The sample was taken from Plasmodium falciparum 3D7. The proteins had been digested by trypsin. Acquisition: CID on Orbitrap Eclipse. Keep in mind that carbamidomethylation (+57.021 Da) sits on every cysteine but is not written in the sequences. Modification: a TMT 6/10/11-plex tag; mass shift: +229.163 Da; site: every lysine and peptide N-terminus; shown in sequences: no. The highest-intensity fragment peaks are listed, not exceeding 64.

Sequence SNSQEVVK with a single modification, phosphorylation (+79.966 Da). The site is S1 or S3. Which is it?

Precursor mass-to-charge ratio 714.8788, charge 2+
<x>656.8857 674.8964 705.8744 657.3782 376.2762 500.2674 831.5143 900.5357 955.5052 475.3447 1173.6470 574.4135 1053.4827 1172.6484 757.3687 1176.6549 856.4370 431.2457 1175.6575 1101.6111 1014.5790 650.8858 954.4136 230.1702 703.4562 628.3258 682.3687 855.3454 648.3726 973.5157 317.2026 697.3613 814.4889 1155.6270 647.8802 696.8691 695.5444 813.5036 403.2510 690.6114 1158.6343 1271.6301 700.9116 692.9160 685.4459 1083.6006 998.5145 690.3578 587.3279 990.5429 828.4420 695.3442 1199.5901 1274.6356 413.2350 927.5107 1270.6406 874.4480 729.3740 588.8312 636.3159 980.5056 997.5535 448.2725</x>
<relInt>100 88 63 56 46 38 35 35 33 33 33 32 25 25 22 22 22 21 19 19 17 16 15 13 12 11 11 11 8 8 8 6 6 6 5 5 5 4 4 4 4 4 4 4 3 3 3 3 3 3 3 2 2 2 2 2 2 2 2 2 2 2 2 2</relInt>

Looking at b1 at 317.2026, b2 at 431.2457 and y6 at 998.5145, the match is with S3, not with S1. The modification is placed on S3, which gives SNS[+79.9663]QEVVK.

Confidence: very high
Peak assignments: {"p-H2O 2+": 705.8744, "y1": 376.2762, "b3-H3PO4": 500.2674, "y5": 831.5143, "y6-H3PO4": 900.5357, "b7-H3PO4": 955.5052, "y2": 475.3447, "y3": 574.4135, "b7": 1053.4827, "b5-H3PO4": 757.3687, "b6-H3PO4": 856.4370, "b2": 431.2457, "y7-H3PO4": 1014.5790, "b6": 954.4136, "tag ion": 230.1702, "y4": 703.4562, "b4-H3PO4": 628.3258, "b5": 855.3454, "b1": 317.2026, "y5-NH3": 814.4889, "y5-H2O": 813.5036, "a2": 403.2510, "y4-H2O": 685.4459, "y6": 998.5145, "b2-H2O": 413.2350, "y6-H2O": 980.5056}